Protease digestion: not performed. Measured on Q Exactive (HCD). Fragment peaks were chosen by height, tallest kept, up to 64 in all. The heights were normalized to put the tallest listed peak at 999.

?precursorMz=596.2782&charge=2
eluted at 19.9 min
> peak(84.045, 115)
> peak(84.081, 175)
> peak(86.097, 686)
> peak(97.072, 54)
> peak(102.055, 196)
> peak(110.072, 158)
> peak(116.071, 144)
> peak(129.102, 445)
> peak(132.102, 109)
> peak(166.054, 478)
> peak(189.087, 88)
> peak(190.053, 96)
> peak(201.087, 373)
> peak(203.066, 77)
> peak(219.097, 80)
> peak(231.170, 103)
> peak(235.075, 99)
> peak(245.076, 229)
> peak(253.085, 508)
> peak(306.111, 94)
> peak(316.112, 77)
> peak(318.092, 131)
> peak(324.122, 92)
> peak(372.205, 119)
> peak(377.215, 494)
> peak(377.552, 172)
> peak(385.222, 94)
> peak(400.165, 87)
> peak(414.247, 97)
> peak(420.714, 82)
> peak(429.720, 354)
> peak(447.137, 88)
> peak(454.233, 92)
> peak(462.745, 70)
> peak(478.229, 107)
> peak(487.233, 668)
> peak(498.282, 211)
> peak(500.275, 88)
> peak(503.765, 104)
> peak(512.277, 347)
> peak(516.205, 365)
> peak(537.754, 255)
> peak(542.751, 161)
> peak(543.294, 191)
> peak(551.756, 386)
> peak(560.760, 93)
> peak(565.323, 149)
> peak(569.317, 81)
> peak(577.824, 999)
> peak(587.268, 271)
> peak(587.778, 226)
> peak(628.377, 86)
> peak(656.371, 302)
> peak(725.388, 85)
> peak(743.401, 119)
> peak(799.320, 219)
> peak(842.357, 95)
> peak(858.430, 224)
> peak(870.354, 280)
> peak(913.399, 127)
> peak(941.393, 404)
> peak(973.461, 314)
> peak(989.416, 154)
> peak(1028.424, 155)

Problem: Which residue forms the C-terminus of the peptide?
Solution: That is alanine (A).

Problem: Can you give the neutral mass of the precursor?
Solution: (m/z − 1.00728) × 2 = 1190.542 Da.

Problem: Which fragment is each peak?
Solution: 219.097 [y2], 414.247 [b3], 543.294 [b4], 656.371 [b5], 743.401 [b6], 372.205 [b6++], 858.430 [b7], 429.720 [b7++], 973.461 [b8], 487.233 [b8++], 551.756 [b9++], 201.087 [y2-H2O], 316.112 [y3-H2O], 725.388 [b6-H2O], 420.714 [b7-H2O++], 478.229 [b8-H2O++], 542.751 [b9-H2O++], 628.377 [a5], 587.268 [prec-H2O++], 318.092 [int. SDD], 447.137 [int. SDDE], 500.275 [int. EKEI], 84.045 [immonium E-H2O], 84.081 [immonium K-NH3], 86.097 [immonium L/I], 102.055 [immonium E]

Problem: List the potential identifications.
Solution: REKEISDDEA
Conf.: 0.99
Other candidates: nothing close
Probable second peptide in the scan: REDDPGEAASM(ox) (2+), giving 166.054 [y1], 253.085 [y2], 324.122 [y3], 516.205 [b4], 799.320 [b7], 870.354 [b8], 941.393 [b9], 1028.424 [b10]